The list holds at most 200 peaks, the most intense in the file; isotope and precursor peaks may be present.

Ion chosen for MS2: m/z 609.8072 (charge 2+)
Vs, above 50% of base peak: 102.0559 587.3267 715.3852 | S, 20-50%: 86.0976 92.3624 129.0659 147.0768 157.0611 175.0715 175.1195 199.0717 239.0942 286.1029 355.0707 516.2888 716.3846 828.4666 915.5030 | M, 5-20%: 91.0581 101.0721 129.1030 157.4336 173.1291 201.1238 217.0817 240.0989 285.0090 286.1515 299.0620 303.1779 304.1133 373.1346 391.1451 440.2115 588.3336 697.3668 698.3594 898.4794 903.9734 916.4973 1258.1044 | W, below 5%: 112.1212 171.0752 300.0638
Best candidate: SSESLQANVQR (99%)
Modifications: none; Molecular formula: C48H83N17O20; Calculated monoisotopic mass: 1217.6000 Da; Share of listed intensity explained: 76%; Bond coverage: 8 of 10
Peak identities: 86.0976: immonium L/I | 101.0721: immonium Q | 102.0559: immonium E | 147.0768: a2 | 157.0611: b2-H2O | 173.1291: SL-CO internal | 175.0715: b2 | 175.1195: y1 | 199.0717: SE-H2O internal | 201.1238: SL internal | 217.0817: SE internal | 286.1029: b3-H2O | 286.1515: y2-NH3 | 303.1779: y2 | 304.1133: b3 | 373.1346: b4-H2O | 391.1451: b4 | 516.2888: y4 | 587.3267: y5 | 588.3336: y5 isotope | 698.3594: y6-NH3 | 715.3852: y6 | 716.3846: y6 isotope | 828.4666: y7 | 898.4794: y8-NH3 | 915.5030: y8

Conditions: In terms of species, the sample is from Salmo salar. Sample conditions: material: skin mucus; time: 7 weeks of feeding. Protease: trypsin. Data were collected with HCD fragmentation on Q Exactive.